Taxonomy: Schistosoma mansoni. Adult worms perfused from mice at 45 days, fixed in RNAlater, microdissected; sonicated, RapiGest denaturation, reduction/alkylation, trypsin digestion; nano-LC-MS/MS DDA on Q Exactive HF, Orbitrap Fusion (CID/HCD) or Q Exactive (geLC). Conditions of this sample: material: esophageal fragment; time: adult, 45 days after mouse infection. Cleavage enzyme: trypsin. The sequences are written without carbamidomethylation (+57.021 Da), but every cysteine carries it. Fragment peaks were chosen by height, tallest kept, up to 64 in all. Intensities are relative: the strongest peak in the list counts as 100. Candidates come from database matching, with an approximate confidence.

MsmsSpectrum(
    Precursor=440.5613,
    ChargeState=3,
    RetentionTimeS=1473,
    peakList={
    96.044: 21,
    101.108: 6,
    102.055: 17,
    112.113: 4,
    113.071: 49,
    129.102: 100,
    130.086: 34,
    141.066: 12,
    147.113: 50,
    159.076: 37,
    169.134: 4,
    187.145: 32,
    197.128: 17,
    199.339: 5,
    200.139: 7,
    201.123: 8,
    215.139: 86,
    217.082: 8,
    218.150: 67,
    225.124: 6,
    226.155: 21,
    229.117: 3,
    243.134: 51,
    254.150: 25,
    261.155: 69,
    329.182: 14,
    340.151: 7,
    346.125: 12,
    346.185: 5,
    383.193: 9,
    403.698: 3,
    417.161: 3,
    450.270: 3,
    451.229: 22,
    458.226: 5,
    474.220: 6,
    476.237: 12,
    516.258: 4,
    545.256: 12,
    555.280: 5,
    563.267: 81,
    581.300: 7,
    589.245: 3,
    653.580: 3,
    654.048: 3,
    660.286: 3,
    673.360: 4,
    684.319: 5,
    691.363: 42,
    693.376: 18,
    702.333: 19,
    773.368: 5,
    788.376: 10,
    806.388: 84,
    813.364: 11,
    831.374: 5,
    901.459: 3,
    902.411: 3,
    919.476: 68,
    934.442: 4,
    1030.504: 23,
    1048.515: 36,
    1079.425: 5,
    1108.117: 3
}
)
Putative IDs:
#1 GTIELDKSEEAK [0.99]
Modified residues: none | Error: +0.3 ppm | Matched intensity: 76% | Cleavages seen: 9 of 11 | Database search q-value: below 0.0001 | Residues the ladder does not order: G1-T2
Annotation: 101.108 imm K, 102.055 imm E, 129.102 y1-18, 130.086 y1-17, 141.066 b2-18, 147.113 y1, 159.076 b2, 187.145 internal TI-28, 197.128 internal TI-18, 200.139 y2-18, 201.123 y2-17, 215.139 internal TI, 217.082 internal SE, 218.150 y2, 225.124 internal IE-18, 229.117 internal LD, 243.134 internal IE, 254.150 b3-18, 329.182 y3-18, 346.125 internal SEE, 346.185 y6^2, 383.193 b4-18, 403.698 y7^2, 417.161 internal SEEA, 458.226 y4-18, 474.220 internal KSEE, 476.237 y4, 545.256 y5-18, 563.267 y5, 581.300 y10^2, 691.363 y6, 788.376 y7-18, 806.388 y7, 901.459 y8-18, 919.476 y8, 1030.504 y9-18, 1048.515 y9